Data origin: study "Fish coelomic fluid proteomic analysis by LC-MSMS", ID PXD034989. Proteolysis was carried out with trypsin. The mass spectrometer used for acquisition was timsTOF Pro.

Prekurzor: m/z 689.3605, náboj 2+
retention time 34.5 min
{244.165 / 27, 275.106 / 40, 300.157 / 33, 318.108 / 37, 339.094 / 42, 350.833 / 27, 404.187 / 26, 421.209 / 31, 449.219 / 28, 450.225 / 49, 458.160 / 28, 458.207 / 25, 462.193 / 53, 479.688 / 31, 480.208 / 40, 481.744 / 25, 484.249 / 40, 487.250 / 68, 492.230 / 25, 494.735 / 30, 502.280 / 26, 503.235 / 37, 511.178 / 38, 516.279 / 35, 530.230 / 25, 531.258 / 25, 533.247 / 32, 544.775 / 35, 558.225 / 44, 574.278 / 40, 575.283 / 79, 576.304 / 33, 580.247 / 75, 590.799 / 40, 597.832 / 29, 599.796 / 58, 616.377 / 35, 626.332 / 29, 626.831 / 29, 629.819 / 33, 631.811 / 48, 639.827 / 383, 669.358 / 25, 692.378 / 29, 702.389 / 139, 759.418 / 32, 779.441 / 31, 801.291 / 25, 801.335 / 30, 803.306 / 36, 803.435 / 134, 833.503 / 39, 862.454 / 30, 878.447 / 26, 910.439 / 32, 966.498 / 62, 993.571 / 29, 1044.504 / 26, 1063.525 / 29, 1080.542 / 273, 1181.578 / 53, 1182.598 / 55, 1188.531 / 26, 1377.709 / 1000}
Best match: VPTGGYTSINNVR, 99%
PTMs: none
Elemental formula: C59H96N18O20
Backbone bonds with an ion: 6 of 12
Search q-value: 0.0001
Precursor neutral mass: 1376.706 Da
What each peak is: y6+ at 702.39, y7+ at 803.44, y8+ at 966.50, y10+ at 1080.54, y11+ at 1181.58, y12++ at 639.83, b6+ at 575.28, y10-NH3+ at 1063.53, precursor+ at 1377.71